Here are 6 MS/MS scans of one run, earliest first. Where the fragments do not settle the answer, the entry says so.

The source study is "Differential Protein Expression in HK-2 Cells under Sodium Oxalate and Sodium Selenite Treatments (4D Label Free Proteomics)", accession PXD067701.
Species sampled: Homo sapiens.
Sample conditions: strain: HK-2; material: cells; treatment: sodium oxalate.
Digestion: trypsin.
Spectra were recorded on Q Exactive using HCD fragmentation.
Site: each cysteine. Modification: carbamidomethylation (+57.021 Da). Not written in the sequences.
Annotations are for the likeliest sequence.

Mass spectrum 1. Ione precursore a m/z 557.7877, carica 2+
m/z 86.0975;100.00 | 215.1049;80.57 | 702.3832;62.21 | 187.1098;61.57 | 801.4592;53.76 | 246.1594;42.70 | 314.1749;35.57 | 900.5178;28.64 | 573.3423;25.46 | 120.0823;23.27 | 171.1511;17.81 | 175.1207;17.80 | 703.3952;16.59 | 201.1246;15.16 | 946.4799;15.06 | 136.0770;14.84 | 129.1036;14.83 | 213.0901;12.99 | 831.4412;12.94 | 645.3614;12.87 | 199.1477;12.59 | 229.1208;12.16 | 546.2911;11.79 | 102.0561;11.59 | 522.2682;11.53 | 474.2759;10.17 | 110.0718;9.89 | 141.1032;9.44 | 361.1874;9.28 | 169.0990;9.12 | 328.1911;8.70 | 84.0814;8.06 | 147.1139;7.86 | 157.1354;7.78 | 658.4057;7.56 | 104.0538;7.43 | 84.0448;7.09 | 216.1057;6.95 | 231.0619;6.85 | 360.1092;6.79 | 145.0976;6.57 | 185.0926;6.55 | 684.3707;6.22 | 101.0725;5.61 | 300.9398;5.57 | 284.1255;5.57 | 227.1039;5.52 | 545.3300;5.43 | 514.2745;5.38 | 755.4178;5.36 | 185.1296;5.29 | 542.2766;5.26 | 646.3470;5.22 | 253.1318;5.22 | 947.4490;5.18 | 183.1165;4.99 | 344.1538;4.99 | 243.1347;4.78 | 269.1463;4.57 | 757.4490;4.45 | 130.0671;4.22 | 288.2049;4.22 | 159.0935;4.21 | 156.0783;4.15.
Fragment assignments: immonium E-H2O 84.04 | immonium L/I 86.10 | immonium E 102.06 | a2 141.10 | immonium W 159.09 | b2 169.10 | y1 175.12 | b3 284.13 | y2 288.20 | y5-H2O++ 314.17 | y8++ 522.27 | y4 546.29 | y5 645.36 | y6 831.44 | y7 946.48
Top candidate: APDWVEELR
How sure: 99%
PTMs: none
Calculated mass: 1113.5455 Da
Precursor mass error: +13.8 ppm
Share of listed intensity explained: 28%
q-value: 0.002
Observed mass: 1113.561 Da
Peptide ends: one end was not made by the enzyme
Residues the ladder does not order: none

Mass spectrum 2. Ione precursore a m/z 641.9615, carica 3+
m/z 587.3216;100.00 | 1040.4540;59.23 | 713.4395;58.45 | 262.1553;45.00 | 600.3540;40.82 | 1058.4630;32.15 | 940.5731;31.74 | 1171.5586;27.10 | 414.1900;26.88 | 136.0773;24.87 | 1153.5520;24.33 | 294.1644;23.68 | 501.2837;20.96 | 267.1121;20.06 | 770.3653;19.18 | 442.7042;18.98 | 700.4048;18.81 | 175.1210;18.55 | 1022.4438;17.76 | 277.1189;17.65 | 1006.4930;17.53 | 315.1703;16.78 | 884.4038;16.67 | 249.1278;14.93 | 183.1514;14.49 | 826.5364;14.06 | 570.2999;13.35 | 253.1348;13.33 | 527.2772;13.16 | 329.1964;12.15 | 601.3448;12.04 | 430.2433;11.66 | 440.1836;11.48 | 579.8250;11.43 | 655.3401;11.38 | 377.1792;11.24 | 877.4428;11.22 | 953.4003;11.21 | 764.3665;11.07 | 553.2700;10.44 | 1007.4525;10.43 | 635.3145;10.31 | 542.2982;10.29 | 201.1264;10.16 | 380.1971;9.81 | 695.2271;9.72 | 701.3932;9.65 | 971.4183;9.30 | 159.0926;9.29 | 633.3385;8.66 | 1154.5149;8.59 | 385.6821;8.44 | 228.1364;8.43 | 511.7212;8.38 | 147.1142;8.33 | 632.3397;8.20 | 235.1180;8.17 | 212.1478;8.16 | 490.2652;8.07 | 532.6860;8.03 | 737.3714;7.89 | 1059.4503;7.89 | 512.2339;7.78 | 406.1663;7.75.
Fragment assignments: nothing assigned
Top candidate: no peptide assigned
Observed mass: 1922.863 Da

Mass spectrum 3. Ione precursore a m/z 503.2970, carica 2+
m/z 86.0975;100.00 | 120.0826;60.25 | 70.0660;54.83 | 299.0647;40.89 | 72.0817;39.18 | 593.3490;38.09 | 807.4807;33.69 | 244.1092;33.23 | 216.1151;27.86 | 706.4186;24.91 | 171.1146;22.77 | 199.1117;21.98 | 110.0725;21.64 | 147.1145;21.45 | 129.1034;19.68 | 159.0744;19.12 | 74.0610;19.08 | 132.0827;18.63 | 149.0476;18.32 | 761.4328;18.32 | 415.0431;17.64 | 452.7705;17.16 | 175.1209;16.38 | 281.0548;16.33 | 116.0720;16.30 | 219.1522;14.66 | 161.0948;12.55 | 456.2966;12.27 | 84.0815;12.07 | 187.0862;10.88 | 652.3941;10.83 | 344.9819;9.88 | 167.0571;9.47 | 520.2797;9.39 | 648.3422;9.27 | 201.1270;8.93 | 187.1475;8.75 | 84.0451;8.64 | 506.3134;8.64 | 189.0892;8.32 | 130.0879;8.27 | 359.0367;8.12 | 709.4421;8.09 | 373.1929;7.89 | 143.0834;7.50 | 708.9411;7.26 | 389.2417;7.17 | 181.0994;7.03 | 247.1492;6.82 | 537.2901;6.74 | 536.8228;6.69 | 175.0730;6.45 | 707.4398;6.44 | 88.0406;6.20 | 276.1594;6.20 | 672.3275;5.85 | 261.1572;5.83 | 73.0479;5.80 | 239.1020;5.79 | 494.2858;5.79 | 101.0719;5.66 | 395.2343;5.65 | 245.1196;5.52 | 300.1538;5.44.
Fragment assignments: immonium P 70.07 | a1 74.06 | immonium L/I 86.10 | immonium F 120.08 | a2 171.11 | y1 175.12 | b2-H2O 181.10 | b2 199.11 | b4-H2O 395.23 | y8++ 452.77 | prec-H2O++ 494.29 | y4 506.31 | y5 593.35 | y7 807.48
Top candidate: TPTLSFLAR
How sure: 99%
PTMs: none
Calculated mass: 1004.5655 Da
Precursor mass error: +13.9 ppm
Share of listed intensity explained: 39%
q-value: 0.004
Observed mass: 1004.579 Da
Peptide ends: one end was not made by the enzyme
Residues the ladder does not order: T3-L4, F6-A8

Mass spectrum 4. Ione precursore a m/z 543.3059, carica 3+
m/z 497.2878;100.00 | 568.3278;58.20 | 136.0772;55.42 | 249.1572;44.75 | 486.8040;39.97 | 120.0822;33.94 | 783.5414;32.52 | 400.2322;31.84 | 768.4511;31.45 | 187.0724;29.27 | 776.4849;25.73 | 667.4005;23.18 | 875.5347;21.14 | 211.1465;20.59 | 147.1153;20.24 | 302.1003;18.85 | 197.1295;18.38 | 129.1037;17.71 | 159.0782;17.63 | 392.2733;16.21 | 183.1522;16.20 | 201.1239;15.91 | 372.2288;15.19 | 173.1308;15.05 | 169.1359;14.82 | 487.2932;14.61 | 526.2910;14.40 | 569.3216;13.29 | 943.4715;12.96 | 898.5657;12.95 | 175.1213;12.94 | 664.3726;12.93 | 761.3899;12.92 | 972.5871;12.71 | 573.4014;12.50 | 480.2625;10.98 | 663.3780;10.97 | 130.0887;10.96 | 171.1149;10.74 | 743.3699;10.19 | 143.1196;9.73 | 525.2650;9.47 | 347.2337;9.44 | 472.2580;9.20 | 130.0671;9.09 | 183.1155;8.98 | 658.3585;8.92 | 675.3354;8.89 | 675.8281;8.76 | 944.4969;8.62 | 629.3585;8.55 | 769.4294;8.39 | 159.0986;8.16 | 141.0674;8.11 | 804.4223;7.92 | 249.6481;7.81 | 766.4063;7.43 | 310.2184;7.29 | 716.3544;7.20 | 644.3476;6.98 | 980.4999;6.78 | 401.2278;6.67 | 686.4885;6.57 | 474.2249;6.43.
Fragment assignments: immonium F 120.08 | y1 175.12 | y4 400.23 | y5-NH3 480.26 | y5 497.29 | b6-H2O 525.27 | y6 568.33 | y7 667.40 | b8-H2O 743.37 | b8 761.39 | y8 768.45
Top candidate: SGPTSLFAVTVAPPGAR
How sure: 90%
PTMs: none
Calculated mass: 1626.8730 Da
Precursor mass error: +14.1 ppm
Share of listed intensity explained: 30%
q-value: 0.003
Observed mass: 1626.896 Da
Peptide ends: one end was not made by the enzyme
Residues the ladder does not order: S1-A8, P14-A16

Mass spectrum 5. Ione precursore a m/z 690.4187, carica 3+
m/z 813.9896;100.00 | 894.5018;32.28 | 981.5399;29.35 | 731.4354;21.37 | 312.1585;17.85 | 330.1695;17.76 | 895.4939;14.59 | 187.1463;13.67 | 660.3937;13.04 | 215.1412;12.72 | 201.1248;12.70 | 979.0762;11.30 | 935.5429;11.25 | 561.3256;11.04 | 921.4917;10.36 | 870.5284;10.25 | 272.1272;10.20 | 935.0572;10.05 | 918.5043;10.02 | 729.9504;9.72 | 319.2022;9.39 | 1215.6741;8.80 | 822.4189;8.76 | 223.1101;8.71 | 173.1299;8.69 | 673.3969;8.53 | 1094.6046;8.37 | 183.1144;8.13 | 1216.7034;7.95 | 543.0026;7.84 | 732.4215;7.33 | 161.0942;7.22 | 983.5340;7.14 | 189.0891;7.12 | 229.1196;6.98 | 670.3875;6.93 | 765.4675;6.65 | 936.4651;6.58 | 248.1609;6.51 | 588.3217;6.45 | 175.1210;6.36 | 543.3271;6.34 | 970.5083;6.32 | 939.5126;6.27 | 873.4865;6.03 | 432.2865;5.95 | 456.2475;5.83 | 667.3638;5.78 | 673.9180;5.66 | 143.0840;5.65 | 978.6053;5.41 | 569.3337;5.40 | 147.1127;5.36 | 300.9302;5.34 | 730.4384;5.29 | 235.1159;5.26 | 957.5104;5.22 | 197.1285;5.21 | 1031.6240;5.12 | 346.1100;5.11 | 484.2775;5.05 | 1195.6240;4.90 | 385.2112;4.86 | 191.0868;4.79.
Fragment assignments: a2 173.13 | y1 175.12 | b2-H2O 183.11 | b2 201.12 | b3-H2O 312.16 | b3 330.17 | y12++ 673.40 | y13++ 729.95 | y14++ 765.47 | y15++ 813.99 | y16++ 870.53 | y17++ 935.06 | y8 1031.62
Top candidate: LSELPALGISGIRPTYILR
How sure: 90%
PTMs: none
Calculated mass: 2068.2045 Da
Precursor mass error: +14.4 ppm
Share of listed intensity explained: 33%
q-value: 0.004
Observed mass: 2068.234 Da
Peptide ends: one end was not made by the enzyme
Residues the ladder does not order: L1-S2, G8-G11, I12-L18

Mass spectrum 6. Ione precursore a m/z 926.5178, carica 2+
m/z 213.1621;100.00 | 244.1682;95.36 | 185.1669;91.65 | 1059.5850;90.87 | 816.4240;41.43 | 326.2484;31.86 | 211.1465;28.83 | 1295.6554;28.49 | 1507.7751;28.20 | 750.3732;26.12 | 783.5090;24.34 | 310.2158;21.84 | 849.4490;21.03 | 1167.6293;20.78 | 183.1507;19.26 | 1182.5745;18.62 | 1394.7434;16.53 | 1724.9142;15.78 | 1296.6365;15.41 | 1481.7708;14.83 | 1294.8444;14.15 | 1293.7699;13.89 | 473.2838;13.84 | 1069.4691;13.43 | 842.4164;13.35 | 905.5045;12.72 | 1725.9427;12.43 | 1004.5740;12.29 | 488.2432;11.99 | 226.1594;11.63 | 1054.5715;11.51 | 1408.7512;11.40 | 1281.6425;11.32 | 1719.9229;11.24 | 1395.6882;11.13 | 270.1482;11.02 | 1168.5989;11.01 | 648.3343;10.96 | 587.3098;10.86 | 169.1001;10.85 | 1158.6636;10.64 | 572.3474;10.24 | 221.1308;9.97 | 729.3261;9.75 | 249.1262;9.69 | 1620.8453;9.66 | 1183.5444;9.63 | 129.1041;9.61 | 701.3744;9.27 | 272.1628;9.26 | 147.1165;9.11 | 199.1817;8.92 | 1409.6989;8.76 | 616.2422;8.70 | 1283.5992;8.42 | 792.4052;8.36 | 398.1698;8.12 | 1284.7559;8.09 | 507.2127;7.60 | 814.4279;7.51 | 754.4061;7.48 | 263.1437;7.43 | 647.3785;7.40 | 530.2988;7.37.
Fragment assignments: a3 244.17 | b3 272.16 | y7 792.41 | y8 905.50 | y9 1004.57 | y10 1167.63 | y12 1394.74 | y13 1481.77
Top candidate: SALVSNLYVISQMLSAR
How sure: 80%
Observed mass: 1851.021 Da